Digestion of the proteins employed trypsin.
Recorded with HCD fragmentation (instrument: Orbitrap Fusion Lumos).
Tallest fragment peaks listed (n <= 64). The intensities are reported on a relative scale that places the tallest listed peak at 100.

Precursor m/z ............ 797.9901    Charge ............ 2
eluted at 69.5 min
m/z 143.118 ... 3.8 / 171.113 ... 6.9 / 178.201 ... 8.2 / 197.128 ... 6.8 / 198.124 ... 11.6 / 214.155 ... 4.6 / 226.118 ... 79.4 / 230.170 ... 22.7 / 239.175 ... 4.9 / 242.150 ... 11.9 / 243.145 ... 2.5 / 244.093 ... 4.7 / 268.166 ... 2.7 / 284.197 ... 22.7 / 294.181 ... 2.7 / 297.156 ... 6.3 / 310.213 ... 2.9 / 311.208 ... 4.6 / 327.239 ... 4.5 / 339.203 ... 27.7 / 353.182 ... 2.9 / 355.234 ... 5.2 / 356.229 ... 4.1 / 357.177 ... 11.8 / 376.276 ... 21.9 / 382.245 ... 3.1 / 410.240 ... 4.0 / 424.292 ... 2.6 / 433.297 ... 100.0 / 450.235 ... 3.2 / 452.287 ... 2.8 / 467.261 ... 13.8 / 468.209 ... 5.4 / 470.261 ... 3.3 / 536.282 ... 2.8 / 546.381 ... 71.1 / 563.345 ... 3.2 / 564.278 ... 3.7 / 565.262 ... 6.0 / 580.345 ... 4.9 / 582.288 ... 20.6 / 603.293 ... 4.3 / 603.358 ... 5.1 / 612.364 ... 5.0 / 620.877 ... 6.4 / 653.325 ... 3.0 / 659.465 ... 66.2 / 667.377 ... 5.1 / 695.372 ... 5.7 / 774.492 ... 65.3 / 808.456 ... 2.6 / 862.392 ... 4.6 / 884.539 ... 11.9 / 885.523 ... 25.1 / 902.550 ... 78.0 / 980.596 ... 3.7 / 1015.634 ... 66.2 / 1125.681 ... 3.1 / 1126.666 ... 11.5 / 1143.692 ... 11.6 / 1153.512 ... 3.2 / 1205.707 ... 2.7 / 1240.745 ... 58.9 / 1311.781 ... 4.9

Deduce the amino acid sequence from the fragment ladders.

At charge 2+, a precursor m/z of 797.9901 gives a neutral mass of 1593.966 Da.

In the y series, reading runs from the C-terminus and begins at water plus a proton (19.018):
y1 376.276: +357.258 = K(+229.16)
y2 433.297: +57.021 = G
y3 546.381: +113.084 = L/I
y4 659.465: +113.084 = L/I
y5 774.492: +115.027 = D
y6 902.550: +128.058 = Q
y7 1015.634: +113.084 = L/I
y8 1143.692: +128.058 = Q
y9 1240.745: +97.053 = P
y10 1311.781: +71.036 = A
Delta mass, final y ion to intact peptide (MH+): 283.19 = a gap that this step does not resolve

b ions: N-terminus first, starting mass one proton (1.007):
b2 171.113: +170.106 = a gap that could be A + V, or G + L/I
b3 284.197: +113.084 = L/I
b4 355.234: +71.037 = A
b5 452.287: +97.053 = P
b6 580.345: +128.058 = Q

The steps fix {170.106}LAPQLQDLLGK[+229.1629], where a mass stands for residues that they leave open. L is written for L/I.

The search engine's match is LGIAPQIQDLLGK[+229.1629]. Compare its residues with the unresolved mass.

170.106 Da is LG, whose residues add up to 170.106.
Calculated mass 1593.966 Da; observed 1593.966 Da.

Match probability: 99%
Fragment assignments: 433.297 (y2) | 226.118 (int. PQ) | 902.550 (y6) | 546.381 (y3) | 659.465 (y4) | 1015.634 (y7) | 774.492 (y5) | 1240.745 (y9) | 339.203 (int. PQI) | 885.523 (y6-17) | 230.170 (tag ion) | 284.197 (b3) | 376.276 (y1) | 582.288 (int. PQIQD) | 467.261 (int. PQIQ) | 884.539 (y6-18) | 242.150 (int. QI) | 357.177 (int. IQD) | 198.124 (int. PQ-28) | 1143.692 (y8) | 1126.666 (y8-17) | 171.113 (b2) | 620.877 (y9(2+)) | 297.156 (int. APQ) | 695.372 (int. PQIQDL) | 355.234 (b4) | 612.364 (y9-17(2+)) | 580.345 (b6) | 1311.781 (y10) | 244.093 (int. QD) | 214.155 (int. QI-28) | 327.239 (a4) | 410.240 (int. IAPQ) | 143.118 (a2) | 470.261 (int. IQDL) | 563.345 (y8-18(2+)) | 1125.681 (y8-18) | 452.287 (b5) | 424.292 (a5)